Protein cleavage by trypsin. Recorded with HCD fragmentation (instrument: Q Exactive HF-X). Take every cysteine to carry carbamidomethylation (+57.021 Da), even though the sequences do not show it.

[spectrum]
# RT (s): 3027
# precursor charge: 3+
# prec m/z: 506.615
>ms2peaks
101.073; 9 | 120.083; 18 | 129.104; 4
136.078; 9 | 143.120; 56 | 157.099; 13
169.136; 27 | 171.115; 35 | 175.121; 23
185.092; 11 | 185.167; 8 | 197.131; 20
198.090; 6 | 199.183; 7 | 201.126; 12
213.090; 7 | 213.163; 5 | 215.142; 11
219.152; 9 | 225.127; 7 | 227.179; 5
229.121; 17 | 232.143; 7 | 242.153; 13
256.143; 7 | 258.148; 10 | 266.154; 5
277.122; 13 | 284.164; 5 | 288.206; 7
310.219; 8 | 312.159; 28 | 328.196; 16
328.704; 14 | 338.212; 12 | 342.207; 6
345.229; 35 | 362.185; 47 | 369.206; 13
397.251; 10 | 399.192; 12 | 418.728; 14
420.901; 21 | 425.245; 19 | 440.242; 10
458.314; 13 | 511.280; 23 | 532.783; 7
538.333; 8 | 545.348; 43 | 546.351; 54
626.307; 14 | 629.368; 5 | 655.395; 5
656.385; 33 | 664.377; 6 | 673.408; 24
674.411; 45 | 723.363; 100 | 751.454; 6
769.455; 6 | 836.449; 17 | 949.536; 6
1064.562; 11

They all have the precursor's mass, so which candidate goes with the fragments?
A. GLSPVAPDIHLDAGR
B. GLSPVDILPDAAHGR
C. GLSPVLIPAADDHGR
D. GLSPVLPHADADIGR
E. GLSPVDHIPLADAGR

The answer is GLSPVDILPDAAHGR, option B.

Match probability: 99%
Marked peaks: 175.121 is y1 +R, 232.143 is y2 +G, 369.206 is y3 +H, 440.242 is y4 +A, 511.280 is y5 +A, 256.143 is y5++, 626.307 is y6 +D, 723.363 is y7 +P, 362.185 is y7++, 836.449 is y8 +L, 418.728 is y8++, 949.536 is y9 +I, 1064.562 is y10 +D, 532.783 is y10++, 420.901 is y12+++ +PV, 171.115 is b2 +GL, 258.148 is b3 +S, 664.377 is b7-H2O, 143.120 is a2, 266.154 is SPV-H2O internal, 284.164 is SPV internal, 312.159 is PVD internal, 342.207 is DIL internal, 397.251 is LSPV internal, 399.192 is SPVD internal, 425.245 is PVDI internal, 538.333 is PVDIL internal